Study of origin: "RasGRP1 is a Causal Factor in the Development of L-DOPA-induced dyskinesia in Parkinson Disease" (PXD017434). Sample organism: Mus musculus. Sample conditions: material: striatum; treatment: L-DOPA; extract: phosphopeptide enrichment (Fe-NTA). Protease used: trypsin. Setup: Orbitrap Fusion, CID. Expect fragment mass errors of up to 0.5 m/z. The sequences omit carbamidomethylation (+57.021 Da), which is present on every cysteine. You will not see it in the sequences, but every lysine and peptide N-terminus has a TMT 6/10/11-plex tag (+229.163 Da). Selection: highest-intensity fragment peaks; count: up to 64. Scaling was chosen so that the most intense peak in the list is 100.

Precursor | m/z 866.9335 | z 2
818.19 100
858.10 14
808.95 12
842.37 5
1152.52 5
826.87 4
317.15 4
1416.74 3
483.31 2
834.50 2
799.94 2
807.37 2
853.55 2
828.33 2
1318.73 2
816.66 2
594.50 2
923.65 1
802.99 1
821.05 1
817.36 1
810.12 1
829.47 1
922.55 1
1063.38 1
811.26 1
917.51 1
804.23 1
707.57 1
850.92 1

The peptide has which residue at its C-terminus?
Lysine, K.

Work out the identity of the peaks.
y8+ 1152.52 | y10+ +PS(+79.97) 1416.74 | b1+ +S 317.15 | y10-H3PO4+ 1318.73 | b3-H3PO4+ 483.31 | precursor-H3PO4++ 818.19 | precursor-H2O++ 858.10

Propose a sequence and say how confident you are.
SPS(+79.97)TESQLMSK (confidence 90%)

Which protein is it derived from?
Beta-adducin (Add2, Q9QYB8), residues 530 to 540.

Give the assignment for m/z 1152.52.
m/z 1152.52 is assigned as y8+, that is, the last 8 residues (TESQLMSK), charge 1+.